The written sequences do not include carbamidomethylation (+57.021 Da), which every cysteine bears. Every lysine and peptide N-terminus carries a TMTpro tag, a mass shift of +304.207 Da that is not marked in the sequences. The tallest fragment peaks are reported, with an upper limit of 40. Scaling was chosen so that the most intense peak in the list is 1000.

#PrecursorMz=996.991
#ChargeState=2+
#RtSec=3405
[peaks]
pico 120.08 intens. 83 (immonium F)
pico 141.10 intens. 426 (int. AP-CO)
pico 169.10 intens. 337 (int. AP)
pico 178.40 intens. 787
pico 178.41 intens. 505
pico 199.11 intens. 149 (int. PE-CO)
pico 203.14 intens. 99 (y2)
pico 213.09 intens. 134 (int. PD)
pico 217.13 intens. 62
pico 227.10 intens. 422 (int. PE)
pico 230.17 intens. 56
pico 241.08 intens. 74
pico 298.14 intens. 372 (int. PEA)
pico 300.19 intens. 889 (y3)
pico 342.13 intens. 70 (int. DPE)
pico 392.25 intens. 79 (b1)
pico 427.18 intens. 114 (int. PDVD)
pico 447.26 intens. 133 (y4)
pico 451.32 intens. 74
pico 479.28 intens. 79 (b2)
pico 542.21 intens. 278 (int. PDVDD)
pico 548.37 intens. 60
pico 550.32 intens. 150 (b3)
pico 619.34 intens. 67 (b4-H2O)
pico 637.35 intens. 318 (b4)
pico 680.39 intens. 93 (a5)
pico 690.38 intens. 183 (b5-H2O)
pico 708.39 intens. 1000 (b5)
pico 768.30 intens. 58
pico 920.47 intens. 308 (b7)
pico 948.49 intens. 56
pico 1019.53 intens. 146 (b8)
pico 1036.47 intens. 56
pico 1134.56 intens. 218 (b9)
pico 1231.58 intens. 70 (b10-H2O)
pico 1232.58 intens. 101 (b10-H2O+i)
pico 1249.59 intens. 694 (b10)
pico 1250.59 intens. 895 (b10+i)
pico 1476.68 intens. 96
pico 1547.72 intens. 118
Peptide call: SSASAPDVDDPEAFPAL
Match confidence: 99%
Chemical formula: C81[13C]7H134N18[15N]2O32
Monoisotopic mass: 1991.9649 Da
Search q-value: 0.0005
Protein match: SERPINE1 mRNA-binding protein 1 (SERBP1, Q8NC51)
Residues: 391-407
Taxon: Homo sapiens
Precursor neutral mass: 1991.967 Da

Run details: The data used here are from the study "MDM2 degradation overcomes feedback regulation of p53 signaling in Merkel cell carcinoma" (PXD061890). Origin (species): Homo sapiens. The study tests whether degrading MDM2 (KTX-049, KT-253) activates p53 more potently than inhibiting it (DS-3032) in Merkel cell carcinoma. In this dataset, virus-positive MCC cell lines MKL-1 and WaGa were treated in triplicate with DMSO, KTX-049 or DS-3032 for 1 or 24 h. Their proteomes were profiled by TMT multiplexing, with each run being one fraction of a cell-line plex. Protein cleavage by trypsin. Recorded with HCD fragmentation (instrument: Orbitrap Fusion Lumos).